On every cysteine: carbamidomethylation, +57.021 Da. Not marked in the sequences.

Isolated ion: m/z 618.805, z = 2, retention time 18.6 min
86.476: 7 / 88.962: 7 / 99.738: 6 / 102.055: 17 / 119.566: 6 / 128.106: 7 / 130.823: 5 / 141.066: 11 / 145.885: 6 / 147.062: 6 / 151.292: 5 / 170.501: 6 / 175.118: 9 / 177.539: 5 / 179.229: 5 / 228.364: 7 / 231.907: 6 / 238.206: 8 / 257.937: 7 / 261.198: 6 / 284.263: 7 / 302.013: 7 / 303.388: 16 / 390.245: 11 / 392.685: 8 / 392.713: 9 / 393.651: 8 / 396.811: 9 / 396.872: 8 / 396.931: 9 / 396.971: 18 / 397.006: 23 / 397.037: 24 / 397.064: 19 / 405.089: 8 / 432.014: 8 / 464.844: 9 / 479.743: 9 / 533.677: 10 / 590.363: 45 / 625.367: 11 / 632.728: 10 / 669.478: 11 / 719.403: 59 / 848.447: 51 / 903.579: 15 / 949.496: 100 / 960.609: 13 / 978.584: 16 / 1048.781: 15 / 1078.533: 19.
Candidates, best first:
- GTETEESLSKR, 99%
Modified residues: none; Formula: C49H85N15O22; Explained intensity: 44%; Bonds covered: 7 of 10; From protein: guanylate kinase (A0A5K4F2K4); Location: 140-150; Organism: Schistosoma mansoni
Assigned peaks: y8+ at 949.496; y6+ at 719.403; y7+ at 848.447; y5+ at 590.363; y9+ at 1078.533; imm E at 102.055; y3+ at 390.245; b2-H2O+ at 141.066; y1+ at 175.118

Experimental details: Organism of origin: Schistosoma mansoni. The sample: material: esophageal fragment of adult worm; time: adult, 45 days after mouse infection. For digestion, trypsin was used. Acquired on Q Exactive HF.